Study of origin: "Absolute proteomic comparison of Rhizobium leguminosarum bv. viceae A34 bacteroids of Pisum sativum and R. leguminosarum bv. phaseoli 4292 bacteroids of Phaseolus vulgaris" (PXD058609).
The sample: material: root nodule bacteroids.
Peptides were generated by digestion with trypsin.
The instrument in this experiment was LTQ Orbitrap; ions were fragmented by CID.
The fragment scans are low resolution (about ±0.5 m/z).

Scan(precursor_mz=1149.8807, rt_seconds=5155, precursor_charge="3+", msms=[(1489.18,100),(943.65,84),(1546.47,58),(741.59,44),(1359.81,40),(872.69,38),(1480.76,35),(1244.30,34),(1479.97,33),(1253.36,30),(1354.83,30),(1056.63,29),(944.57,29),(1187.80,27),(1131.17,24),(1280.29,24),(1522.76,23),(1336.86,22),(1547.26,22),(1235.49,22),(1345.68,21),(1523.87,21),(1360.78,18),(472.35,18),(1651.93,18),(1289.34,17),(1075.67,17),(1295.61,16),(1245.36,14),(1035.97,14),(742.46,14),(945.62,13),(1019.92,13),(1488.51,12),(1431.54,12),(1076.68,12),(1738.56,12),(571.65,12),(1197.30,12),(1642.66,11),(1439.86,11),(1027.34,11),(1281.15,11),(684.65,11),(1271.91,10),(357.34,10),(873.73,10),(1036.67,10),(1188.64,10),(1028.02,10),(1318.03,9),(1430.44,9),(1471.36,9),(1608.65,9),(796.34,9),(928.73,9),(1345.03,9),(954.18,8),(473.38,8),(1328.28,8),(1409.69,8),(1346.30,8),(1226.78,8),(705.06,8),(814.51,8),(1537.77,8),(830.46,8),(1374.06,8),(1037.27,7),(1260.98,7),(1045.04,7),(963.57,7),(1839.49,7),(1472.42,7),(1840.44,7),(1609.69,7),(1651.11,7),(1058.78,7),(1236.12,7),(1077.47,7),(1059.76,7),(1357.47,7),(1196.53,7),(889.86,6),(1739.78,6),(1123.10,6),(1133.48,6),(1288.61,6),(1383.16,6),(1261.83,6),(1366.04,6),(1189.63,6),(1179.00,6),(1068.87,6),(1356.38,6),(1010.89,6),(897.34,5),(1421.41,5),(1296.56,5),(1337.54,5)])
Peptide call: VLDKNEDNFGYNAQTSEYGDMIAMGIVDPLK (prob. 99%)
Mods: none; Theoretical neutral mass: 3446.6010 Da; Mass error: +5.6 ppm; Neutral mass: 3446.620 Da; Stretches of unproven order: V1-N5, E6-D7, G10-Y11, Q14-S16, G19-D20, I26-V27, P29-K31
Annotated peaks:
mz,ion
357.34,y3 +PLK
472.35,y4 +D
684.65,y6 +IV
741.59,y7 +G
872.69,y8 +M
943.65,y9 +A
1056.63,y10 +I
1187.80,y11 +M
1359.81,y13 +GD
1522.76,y14 +Y
1651.93,y15 +E
1019.92,y19++
1260.98,y23++
1318.03,y24++ +N
1439.86,y26++ +ED
814.51,b7
1075.67,b9 +NF
1295.61,b11 +GY
1409.69,b12 +N
1480.76,b13 +A
963.57,b17++
1045.04,b18++ +Y
1131.17,b20++ +GD
1196.53,b21++ +M
1253.36,b22++ +I
1288.61,b23++ +A
1546.47,b28++
1244.30,b22-H2O++
1430.44,b26-H2O++
1479.97,b27-H2O++
742.46,y7 isotope
873.73,y8 isotope
944.57,y9 isotope
1076.68,b9 isotope
1188.64,y11 isotope
1296.56,b11 isotope
1360.78,y13 isotope
1523.87,y14 isotope